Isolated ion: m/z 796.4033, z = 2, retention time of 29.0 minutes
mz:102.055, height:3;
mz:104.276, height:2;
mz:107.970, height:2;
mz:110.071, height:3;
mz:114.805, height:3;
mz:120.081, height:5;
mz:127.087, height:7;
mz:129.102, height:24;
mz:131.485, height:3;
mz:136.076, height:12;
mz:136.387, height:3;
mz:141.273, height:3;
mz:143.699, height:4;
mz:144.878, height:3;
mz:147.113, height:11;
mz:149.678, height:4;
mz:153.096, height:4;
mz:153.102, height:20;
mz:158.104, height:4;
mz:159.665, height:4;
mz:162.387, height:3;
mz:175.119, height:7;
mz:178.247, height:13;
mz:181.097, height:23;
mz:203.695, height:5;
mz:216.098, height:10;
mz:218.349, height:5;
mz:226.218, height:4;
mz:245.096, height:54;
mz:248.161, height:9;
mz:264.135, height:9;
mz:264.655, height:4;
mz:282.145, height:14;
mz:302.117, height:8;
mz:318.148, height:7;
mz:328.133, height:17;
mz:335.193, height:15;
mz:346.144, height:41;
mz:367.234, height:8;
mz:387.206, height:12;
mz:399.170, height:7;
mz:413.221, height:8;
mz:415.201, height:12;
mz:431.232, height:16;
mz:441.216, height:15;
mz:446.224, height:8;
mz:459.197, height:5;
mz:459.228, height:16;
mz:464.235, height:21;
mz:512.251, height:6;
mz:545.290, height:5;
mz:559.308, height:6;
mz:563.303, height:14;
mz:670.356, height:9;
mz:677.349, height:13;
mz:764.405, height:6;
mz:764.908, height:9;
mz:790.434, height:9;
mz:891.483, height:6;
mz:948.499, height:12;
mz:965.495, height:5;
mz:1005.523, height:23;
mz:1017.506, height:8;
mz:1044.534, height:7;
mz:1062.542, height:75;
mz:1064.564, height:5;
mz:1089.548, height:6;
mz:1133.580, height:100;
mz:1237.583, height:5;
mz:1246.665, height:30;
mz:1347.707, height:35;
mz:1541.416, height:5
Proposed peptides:
- PM(+15.99)TIAGGGTLNVESTK | highly likely
Modifications: oxidation on M2; Molecular formula: C66H114N18O25S; Bonds covered: 14 of 15; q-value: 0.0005; Neutral mass: 1590.792 Da; Order not shown by the fragments: P1-M2
Fragment assignments:
y1: 147.11
y2: 248.16
y3: 335.19
y4: 464.24
y5: 563.30
y6: 677.35
y7: 790.43
y8: 891.48
y9: 948.50
y10: 1005.52
y11: 1062.54
y12: 1133.58
y13: 1246.67
y14: 1347.71
b2: 245.10
b3: 346.14
b4: 459.23
y1-H2O: 129.10
y4-H2O: 446.22
y5-H2O: 545.29
y11-H2O: 1044.53
b2-CH4SO: 181.10
b3-CH4SO: 282.15
b3-H2O: 328.13
b4-H2O: 441.22
b5-H2O: 512.25
a3: 318.15
a4: 431.23
parent-CH4SO^2: 764.41
int GGT: 216.10
E immonium: 102.06
parent-CH4SO^2 isotope: 764.91

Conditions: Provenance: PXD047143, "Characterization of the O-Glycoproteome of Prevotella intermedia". The sample was prepared from Prevotella intermedia ATCC 25611 = DSM 20706. Recorded for this sample: strain: ATCC 25611. The protease used was trypsin. MS/MS acquired on Orbitrap Fusion Lumos.